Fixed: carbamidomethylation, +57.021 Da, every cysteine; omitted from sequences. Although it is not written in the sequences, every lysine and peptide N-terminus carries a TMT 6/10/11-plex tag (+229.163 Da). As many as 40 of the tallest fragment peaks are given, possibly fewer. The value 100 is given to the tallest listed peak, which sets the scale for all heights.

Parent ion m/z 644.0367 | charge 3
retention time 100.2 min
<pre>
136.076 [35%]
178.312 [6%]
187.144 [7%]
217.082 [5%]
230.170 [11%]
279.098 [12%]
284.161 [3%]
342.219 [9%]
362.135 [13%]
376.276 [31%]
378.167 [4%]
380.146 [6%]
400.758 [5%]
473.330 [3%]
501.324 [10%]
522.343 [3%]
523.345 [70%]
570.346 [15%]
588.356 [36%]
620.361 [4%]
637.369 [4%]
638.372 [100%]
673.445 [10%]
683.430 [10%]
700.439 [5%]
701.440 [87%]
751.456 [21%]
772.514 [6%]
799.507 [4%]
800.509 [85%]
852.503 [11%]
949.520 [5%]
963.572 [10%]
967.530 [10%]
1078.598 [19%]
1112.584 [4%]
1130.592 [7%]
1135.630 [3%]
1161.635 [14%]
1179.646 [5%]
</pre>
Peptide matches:
- TGISLVYDTIDFK - firm
Calculated mass: 1929.0865 Da | Bond coverage: 10 of 12 | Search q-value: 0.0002
Peaks accounted for: 136.08 (imm(Y)), 217.08 (internal DT), 230.17 (whole tag), 279.10 (internal YD), 362.14 (internal YDT-H2O), 376.28 (y1), 378.17 (internal VYD), 380.15 (internal YDT), 473.33 (a3), 501.32 (b3), 523.35 (y2), 570.35 (b4-H2O), 588.36 (b4), 620.36 (y3-H2O), 638.37 (y3), 673.45 (a5), 683.43 (b5-H2O), 701.44 (b5), 751.46 (y4), 772.51 (a6), 800.51 (b6), 852.50 (y5), 949.52 (y6-H2O), 963.57 (b7), 967.53 (y6), 1078.60 (b8), 1112.58 (y7-H2O), 1130.59 (y7), 1161.64 (b9-H2O), 1179.65 (b9)

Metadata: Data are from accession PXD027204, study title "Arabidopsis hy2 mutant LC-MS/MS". The biological source of the sample is Arabidopsis thaliana. Conditions of this sample: strain: Col-4; material: seedlings; genotype: wild type; medium: half-strength Murashige and Skoog, 1% sucrose, agar; fraction: 5. Digestion was done with trypsin. Fragment spectra were generated by HCD and measured on Orbitrap Fusion Lumos.